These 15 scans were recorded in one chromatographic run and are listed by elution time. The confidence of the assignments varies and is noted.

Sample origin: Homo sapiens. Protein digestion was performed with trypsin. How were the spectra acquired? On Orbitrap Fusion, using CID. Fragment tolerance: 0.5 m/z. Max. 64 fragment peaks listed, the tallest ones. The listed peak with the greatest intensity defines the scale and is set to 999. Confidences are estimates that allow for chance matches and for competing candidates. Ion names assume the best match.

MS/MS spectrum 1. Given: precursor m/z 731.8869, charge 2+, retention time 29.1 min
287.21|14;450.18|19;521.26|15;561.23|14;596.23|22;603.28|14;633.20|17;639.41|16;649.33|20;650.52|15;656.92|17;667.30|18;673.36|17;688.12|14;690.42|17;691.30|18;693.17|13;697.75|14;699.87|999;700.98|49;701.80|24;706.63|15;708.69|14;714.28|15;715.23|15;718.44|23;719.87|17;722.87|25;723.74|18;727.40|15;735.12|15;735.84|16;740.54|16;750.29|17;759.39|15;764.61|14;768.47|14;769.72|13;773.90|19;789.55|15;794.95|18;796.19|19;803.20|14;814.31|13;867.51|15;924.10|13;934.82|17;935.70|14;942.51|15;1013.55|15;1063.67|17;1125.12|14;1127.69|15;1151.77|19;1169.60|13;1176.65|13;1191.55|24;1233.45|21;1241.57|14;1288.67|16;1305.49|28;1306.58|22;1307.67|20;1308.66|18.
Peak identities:
596.23 y5
1191.55 b9
722.87 precursor-18^2
Sequences that fit:
- (+229.16)-GYAQM(+15.99)APVQPR (prob. 0.90)

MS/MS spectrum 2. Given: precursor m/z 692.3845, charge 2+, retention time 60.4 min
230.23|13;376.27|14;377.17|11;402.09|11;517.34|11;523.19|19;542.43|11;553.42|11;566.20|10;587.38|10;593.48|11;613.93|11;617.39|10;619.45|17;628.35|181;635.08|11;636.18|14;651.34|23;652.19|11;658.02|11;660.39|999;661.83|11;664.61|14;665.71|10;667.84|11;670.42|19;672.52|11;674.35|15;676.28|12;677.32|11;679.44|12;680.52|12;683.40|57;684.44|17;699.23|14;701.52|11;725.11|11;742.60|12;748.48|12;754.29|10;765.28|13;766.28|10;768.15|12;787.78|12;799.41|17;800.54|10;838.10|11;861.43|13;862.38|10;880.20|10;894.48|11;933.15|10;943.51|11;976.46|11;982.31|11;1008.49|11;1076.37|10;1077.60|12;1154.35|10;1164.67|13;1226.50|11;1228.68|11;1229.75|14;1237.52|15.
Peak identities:
683.40 precursor-18^2
Sequences that fit:
- (+229.16)-M(+15.99)LEEIM(+15.99)K(+229.16) (prob. 0.90)

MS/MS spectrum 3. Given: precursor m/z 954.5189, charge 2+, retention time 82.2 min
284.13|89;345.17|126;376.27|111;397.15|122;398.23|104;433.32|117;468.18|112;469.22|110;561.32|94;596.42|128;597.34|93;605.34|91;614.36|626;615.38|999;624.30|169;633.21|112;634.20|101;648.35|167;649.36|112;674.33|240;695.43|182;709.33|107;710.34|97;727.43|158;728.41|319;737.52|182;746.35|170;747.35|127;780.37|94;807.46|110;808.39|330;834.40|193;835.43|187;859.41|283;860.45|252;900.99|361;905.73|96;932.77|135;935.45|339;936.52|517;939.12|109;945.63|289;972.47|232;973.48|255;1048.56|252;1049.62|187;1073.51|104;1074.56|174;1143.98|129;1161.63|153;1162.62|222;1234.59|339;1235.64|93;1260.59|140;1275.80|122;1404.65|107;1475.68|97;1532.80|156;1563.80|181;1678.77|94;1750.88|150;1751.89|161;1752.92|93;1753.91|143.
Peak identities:
376.27 y1
1234.59 y8
1563.80 y11
345.17 b1
674.33 b4
1404.65 b10
1532.80 b11
727.43 y4-18
728.41 y4-17
945.63 precursor-18^2
1235.64 y8 isotope
Sequences that fit:
- (+229.16)-DSLEPTYQQLQK(+229.16) (prob. 0.45)

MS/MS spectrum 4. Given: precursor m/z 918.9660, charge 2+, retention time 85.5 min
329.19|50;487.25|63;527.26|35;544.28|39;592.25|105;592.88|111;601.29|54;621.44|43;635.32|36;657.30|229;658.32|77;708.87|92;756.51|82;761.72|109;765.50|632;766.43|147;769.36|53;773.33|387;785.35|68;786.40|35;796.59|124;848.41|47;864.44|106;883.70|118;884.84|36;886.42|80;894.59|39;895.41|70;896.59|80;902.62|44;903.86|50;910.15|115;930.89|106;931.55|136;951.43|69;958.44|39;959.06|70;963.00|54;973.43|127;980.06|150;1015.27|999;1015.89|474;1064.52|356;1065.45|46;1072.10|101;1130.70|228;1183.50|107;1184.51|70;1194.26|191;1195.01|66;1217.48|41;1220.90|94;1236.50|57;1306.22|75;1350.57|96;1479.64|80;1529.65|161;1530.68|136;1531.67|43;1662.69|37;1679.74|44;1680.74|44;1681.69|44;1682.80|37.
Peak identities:
864.44 y8
951.43 y9
1064.52 y10
1236.50 y12
1350.57 y13
1479.64 y14
487.25 b2
601.29 b3
658.32 b4
773.33 b5
886.42 b6
973.43 b7
1217.48 b9
1662.69 b14
910.15 precursor-18^2
1065.45 y10 isotope
Sequences that fit:
- (+229.16)-QENGDLSPFSGTSLR (prob. 0.99)

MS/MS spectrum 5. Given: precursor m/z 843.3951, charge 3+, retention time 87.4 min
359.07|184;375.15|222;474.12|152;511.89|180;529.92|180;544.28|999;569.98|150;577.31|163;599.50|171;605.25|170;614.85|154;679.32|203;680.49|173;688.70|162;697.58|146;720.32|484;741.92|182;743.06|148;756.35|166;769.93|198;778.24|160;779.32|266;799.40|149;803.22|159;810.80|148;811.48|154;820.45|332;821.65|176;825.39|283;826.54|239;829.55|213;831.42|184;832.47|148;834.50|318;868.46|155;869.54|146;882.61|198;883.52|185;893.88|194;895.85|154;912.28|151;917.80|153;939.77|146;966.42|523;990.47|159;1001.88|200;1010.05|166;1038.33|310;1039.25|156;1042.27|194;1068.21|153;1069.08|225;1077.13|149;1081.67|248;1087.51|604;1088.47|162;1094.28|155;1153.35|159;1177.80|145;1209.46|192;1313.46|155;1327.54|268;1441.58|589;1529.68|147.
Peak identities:
375.15 y3
474.12 y4
990.47 y9
1087.51 y10
544.28 y10^2
359.07 b1
779.32 b5
1038.33 b7
1153.35 b8
1313.46 b9
1441.58 b10
769.93 b11^2
1177.80 b19^2
966.42 y17-18^2
1039.25 b7 isotope
1088.47 y10 isotope
Sequences that fit:
- (+229.16)-EGYTVC(+57.02)VDC(+57.02)QPPAM(+15.99)NSVSLR (prob. 0.99)

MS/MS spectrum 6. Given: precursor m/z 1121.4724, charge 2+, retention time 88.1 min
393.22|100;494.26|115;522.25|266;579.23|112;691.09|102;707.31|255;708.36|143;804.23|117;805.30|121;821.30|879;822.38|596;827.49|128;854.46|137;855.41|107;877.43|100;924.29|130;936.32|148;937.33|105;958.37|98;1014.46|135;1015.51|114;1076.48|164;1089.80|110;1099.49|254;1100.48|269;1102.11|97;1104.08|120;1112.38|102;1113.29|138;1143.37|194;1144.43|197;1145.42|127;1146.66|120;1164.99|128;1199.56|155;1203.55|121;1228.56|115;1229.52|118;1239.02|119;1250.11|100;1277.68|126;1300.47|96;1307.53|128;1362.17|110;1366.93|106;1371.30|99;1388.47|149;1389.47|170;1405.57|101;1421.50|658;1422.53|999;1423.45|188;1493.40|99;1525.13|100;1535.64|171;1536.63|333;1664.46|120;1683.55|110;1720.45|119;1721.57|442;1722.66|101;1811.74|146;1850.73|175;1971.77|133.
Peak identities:
821.30 y6
936.32 y7
1099.49 y8
1228.56 y9
1388.47 y10
393.22 b1
522.25 b2
579.23 b3
854.46 b5
1014.46 b6
1143.37 b7
1421.50 b9
804.23 y6-17
494.26 a2
707.31 y5 or b4
1535.64 b10 or y11
1112.38 precursor-18^2
822.38 y6 isotope
937.33 y7 isotope
Sequences that fit:
- (+229.16)-YEGQFC(+57.02)EYDNFQC(+57.02)PR (prob. 0.90)

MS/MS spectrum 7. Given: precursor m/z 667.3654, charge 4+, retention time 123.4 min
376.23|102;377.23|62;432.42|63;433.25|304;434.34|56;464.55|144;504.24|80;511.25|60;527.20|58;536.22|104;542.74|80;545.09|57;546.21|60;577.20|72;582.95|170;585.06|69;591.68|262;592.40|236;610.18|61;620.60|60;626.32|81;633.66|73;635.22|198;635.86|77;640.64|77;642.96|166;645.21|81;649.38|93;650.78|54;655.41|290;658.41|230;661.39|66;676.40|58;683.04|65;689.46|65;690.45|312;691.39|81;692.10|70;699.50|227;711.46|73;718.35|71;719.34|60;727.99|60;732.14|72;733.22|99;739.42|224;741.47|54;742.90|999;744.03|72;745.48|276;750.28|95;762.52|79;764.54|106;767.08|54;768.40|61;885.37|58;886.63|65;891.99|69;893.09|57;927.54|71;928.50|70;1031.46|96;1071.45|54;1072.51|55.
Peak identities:
376.23 y1
433.25 y2
504.24 y3
768.40 y5
591.68 y9^2
635.22 y10^2
642.96 b10^2
699.50 b11^2
1031.46 b17^2
626.32 y10-18^2
690.45 b11-18^2
434.34 y2 isotope
Sequences that fit:
- (+229.16)-IQAEQVDAVTLSGEDIYTAGK(+229.16) (prob. 0.90)

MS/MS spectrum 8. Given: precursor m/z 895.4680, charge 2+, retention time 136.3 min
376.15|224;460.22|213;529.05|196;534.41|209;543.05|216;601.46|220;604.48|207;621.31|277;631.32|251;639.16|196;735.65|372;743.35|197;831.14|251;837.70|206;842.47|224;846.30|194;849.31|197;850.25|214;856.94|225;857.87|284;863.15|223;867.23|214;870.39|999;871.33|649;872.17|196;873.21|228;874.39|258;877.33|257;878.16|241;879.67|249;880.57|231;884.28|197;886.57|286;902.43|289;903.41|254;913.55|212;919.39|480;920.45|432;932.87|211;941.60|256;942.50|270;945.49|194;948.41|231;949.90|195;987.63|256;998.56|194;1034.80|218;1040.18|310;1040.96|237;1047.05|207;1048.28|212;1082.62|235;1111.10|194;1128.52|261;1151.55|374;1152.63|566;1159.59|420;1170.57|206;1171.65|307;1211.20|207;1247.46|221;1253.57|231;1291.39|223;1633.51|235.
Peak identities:
534.41 y4
877.33 y7
948.41 y8
1247.46 y11
743.35 b5
842.47 b6
913.55 b7
886.57 precursor-18^2
Sequences that fit:
- (+229.16)-ALEEAVATLEAQC(+57.02)R (prob. 0.90)

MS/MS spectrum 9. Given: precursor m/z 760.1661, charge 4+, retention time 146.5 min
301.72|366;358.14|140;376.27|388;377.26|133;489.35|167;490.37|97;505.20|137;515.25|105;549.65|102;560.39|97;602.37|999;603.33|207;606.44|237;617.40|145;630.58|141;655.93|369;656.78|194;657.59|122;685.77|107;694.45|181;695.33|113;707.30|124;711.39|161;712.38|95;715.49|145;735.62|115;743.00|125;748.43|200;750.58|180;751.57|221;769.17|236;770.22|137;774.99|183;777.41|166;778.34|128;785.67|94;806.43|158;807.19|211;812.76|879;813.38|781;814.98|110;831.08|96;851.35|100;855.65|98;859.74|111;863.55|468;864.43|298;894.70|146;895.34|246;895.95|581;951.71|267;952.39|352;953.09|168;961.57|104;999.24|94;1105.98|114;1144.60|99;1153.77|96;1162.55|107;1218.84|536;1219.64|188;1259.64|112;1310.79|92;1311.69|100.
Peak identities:
376.27 y1
505.20 y2
602.37 y3
301.72 y3^2
715.49 y4
743.00 y12^2
1310.79 b10
655.93 b10^2
777.41 b12^2
812.76 b13^2
863.55 b14^2
1218.84 b21^2
711.39 b5-17
952.39 b16-18^2
961.57 b16^2 or y16-18^2
377.26 y1 isotope
603.33 y3 isotope
712.38 b5-17 isotope
Sequences that fit:
- (+229.16)-NSAPEQELLVQDATPVSNSLLPEK(+229.16) (prob. 0.90)

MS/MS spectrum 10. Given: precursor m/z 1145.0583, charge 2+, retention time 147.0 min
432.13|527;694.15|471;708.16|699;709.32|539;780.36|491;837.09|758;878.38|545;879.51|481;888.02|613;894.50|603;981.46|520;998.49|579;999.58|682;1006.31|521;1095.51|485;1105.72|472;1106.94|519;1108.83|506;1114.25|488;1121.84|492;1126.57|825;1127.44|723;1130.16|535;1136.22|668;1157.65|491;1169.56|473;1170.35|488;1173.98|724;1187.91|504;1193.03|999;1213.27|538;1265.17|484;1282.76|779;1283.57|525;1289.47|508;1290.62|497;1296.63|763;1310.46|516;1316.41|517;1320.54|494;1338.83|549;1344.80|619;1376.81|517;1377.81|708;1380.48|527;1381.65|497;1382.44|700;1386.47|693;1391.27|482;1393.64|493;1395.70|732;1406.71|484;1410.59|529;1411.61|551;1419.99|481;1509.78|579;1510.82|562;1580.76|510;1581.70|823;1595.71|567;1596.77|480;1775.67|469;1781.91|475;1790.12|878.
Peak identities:
1296.63 y10
1395.70 y11
1595.71 y13
894.50 b6
1580.76 b12
1136.22 precursor-18^2
1596.77 y13 isotope
Sequences that fit:
- (+229.16)-YTSIAEVQAQMEEEYLR (prob. 0.90)

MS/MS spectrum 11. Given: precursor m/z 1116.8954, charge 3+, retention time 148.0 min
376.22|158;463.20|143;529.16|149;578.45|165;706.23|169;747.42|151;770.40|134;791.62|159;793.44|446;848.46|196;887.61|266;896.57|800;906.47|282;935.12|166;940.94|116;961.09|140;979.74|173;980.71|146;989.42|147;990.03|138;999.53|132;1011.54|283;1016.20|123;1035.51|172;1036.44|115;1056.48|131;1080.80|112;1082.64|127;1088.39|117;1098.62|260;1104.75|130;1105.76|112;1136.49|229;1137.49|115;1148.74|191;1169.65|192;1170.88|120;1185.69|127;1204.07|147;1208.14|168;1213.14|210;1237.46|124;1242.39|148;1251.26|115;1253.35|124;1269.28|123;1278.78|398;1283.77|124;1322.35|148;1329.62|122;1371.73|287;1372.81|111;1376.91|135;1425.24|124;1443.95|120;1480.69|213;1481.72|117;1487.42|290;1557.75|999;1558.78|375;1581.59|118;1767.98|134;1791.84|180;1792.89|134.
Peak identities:
376.22 y1
463.20 y2
706.23 y4
793.44 y5
906.47 y6
1035.51 y7
1136.49 y8
1480.69 y12
1581.59 y13
791.62 y13^2
1791.84 y15
896.57 y15^2
961.09 y16^2
989.42 y17^2
1082.64 y19^2
1169.65 y21^2
1251.26 y22^2
747.42 b5
848.46 b6
1011.54 b7
1098.62 b8
1185.69 b9
1371.73 b11
1557.75 b13
1767.98 b15
935.12 b16^2
1056.48 b19^2
1278.78 b23^2
1322.35 b24^2
1443.95 b26^2
1487.42 b27^2
887.61 y15-18^2
1148.74 b21-18^2
1213.14 b22-18^2
1036.44 y7 isotope
1137.49 y8 isotope
1372.81 b11 isotope
1481.72 y12 isotope
1558.78 b13 isotope
1792.89 y15 isotope
Sequences that fit:
- (+229.16)-ISVFATYSSGEGEPLTGDATTELSQDSK(+229.16) (prob. 0.99)

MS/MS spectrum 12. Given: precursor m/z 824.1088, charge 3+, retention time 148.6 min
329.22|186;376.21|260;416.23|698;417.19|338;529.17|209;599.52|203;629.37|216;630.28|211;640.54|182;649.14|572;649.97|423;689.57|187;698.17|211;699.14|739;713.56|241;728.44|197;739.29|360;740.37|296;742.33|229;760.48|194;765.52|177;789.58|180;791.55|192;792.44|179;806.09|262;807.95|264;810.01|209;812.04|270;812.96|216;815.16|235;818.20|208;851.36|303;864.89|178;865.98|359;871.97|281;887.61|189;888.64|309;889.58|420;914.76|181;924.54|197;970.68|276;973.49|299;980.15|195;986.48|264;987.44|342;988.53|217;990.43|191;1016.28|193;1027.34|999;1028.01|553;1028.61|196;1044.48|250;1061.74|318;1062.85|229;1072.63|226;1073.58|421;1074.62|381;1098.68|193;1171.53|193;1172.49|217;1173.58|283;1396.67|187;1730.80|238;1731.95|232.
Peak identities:
629.37 y3
760.48 y4
889.58 y5
1027.34 y15^2
887.61 b6
1172.49 b8
791.55 b12^2
699.14 b10^2 or y10^2
1073.58 b7 or y7
818.20 precursor-18^3
Sequences that fit:
- (+229.16)-MGNEEPWVQPALEMPK(+229.16)R (prob. 0.45)
- (+229.16)-DTSPARGFPPLDRFGLGQPGR (prob. 0.05)

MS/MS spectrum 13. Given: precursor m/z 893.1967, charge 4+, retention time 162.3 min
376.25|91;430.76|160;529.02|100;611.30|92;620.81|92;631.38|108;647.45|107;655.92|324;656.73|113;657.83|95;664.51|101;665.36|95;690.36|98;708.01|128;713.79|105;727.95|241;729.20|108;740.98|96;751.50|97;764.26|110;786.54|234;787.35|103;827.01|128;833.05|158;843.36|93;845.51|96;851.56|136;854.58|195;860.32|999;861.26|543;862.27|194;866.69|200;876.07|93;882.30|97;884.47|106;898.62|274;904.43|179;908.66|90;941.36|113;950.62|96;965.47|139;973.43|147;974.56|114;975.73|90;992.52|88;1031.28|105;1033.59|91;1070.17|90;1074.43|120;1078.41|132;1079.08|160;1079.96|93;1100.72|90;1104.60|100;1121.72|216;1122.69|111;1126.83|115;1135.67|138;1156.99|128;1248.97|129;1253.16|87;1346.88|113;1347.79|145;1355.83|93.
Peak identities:
860.32 y7
430.76 y7^2
973.43 y8
1074.43 y9
708.01 y12^2
1121.72 y20^2
1156.99 y21^2
631.38 b4
908.66 b16^2
965.47 b17^2
1346.88 b24-18^2
1078.41 b19^2 or y19^2
1355.83 b24^2 or y25-18^2
861.26 y7 isotope
974.56 y8 isotope
Sequences that fit:
- (+229.16)-INSSPNVNTTASGVEDLNIIQVTIPDDDNER (prob. 0.90)

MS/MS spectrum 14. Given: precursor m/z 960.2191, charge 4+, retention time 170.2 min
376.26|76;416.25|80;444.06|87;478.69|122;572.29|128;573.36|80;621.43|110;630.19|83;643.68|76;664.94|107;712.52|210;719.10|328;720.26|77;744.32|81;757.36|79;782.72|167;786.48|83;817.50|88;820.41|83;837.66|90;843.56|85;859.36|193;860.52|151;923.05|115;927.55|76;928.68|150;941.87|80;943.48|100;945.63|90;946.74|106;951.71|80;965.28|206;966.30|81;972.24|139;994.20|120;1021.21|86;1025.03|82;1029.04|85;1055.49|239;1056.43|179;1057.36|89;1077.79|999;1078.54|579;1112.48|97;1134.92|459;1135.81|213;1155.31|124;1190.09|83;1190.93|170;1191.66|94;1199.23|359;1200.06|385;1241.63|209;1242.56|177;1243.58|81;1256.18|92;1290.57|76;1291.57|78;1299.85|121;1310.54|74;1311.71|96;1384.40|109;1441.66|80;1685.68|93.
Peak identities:
945.63 y7
965.28 y17^2
643.68 y17^3
1029.04 y18^2
1077.79 y19^2
719.10 y19^3
1134.92 y20^2
1199.23 y21^2
837.66 y22^3
928.68 y25^3
416.25 b2
572.29 b4
744.32 b6
859.36 b7
1055.49 b9
1112.48 b10
1241.63 b11
621.43 b11^2
664.94 b12^2
927.55 y7-18
1685.68 y15-18
1190.09 y21-18^2
1310.54 b12-18
1200.06 b22-18^2
1441.66 b13 or y26^2
1056.43 b9 isotope
1242.56 b11 isotope
Sequences that fit:
- (+229.16)-SVGVGDDPVGESLENPQPQAPLGMMTGLDHYIER (prob. 0.90)

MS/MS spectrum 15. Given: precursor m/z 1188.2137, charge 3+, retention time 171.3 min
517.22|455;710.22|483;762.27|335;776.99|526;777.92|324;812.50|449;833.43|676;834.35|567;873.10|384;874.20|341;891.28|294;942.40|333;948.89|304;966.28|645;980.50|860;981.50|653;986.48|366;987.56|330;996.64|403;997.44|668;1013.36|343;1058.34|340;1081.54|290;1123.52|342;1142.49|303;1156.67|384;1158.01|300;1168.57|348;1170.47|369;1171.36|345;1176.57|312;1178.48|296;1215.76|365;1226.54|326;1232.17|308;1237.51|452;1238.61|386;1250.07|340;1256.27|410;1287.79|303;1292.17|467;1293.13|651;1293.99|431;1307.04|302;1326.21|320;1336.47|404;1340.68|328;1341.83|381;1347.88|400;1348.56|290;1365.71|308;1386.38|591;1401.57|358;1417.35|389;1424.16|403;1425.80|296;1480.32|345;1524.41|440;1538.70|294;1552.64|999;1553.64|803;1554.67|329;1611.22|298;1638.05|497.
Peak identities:
517.22 y4
762.27 y6
1237.51 y11
1552.64 y14
812.50 y15^2
891.28 y17^2
948.89 y18^2
1013.36 y20^2
1178.48 y23^2
1292.17 y25^2
980.50 b6
1538.70 b11
1401.57 b25^2
833.43 b5 or y7
1365.71 y26^2 or b24^2
981.50 b6 isotope
1238.61 y11 isotope
1553.64 y14 isotope
Sequences that fit:
- (+229.16)-EFVEVFPMQDSGADGTAPAFDSTTANMNLDR (prob. 0.90)